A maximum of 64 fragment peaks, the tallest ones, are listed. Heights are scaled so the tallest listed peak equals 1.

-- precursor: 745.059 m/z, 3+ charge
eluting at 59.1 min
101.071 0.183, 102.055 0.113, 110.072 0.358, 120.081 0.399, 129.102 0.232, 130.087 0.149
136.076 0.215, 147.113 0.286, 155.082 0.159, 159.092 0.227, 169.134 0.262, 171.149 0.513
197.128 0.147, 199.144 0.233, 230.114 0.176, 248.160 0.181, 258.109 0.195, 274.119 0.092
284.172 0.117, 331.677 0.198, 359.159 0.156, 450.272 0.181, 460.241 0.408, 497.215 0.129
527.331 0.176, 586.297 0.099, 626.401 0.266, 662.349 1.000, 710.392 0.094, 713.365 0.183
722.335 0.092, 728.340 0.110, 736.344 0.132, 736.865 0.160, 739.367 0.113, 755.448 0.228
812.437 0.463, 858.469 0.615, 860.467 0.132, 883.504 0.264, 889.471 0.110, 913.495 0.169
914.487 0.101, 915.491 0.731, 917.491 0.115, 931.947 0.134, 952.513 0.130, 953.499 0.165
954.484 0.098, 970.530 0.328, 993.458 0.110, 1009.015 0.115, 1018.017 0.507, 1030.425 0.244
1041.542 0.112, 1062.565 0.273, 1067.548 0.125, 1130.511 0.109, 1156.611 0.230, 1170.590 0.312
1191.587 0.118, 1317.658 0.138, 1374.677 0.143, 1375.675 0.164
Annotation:
y1	147.113
y2	284.172
y11²⁺	710.392
y15²⁺	953.499
y16²⁺	1018.017
b2	199.144
y1-H2O	129.102
y1-NH3	130.087
y16-H2O²⁺	1009.015
a2	171.149
Imm-Q	101.071
Imm-E	102.055
Imm-H	110.072
Imm-Y	136.076
Possible peptides:
#1 VVEELEDRPELQHVYLHK, probability 90%
Theoretical neutral mass: 2232.1539 Da | Share of listed intensity explained: 23% | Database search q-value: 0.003 | Source protein: Vacuolar protein sorting-associated protein 41 homolog (Vps41, Q5KU39) | Protein positions: 582-599 | Observed mass: 2232.155 Da | Residues whose order the peaks leave open: E4-D7, R8-L16

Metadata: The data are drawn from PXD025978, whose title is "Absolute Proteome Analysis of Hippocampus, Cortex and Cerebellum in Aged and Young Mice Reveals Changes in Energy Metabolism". Taxon: Mus musculus. Experimental condition: strain: C57BL/10J; extract: SDS lysate, MED FASP LysC and trypsin digest. Proteolytic enzyme: trypsin. Peptides were fragmented with HCD and the spectra were recorded on Q Exactive HF.